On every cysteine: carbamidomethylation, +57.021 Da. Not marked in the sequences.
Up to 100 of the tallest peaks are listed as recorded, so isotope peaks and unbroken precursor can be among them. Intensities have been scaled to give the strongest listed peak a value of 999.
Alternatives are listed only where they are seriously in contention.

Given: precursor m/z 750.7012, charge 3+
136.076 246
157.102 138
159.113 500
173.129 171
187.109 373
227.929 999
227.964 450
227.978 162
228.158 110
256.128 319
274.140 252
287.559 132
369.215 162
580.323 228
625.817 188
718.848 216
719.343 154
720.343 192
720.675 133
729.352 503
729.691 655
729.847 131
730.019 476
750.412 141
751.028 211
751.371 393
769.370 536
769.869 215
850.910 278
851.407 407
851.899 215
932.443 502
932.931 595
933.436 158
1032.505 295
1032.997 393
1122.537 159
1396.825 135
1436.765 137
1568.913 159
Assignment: SVSLYYTGEKGQNQDYRGGK (90%)
Molecular formula: C97H148N28O34
Theoretical neutral mass: 2249.0713 Da
Bonds covered: 9 of 19
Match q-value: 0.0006
Order not fixed by the main ion series: S1-V2, G8-E9, G11-D15, Y16-K20
Assignments: y5 (580.32) | y10 (1122.54) | y11(2+) (625.82) | y13(2+) (718.85) | y14(2+) (769.37) | y15(2+) (850.91) | y16(2+) (932.44) | y18(2+) (1032.51) | b2 (187.11) | b3 (274.14) | b3-18 (256.13) | b4-18 (369.22) | a2 (159.11) | imm. Y (136.08) | y14(2+) isotope (769.87) | y15(2+) isotope (851.41) | y18(2+) isotope (1033.00)

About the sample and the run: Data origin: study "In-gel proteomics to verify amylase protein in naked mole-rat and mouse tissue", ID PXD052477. The study covers Mus musculus and Heterocephalus glaber. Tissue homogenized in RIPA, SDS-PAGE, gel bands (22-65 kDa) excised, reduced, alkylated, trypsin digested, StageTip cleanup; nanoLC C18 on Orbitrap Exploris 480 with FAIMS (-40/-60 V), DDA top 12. Sample details: extract: in-gel tryptic digest. For digestion, trypsin was used. Acquisition: HCD on Orbitrap Exploris 480.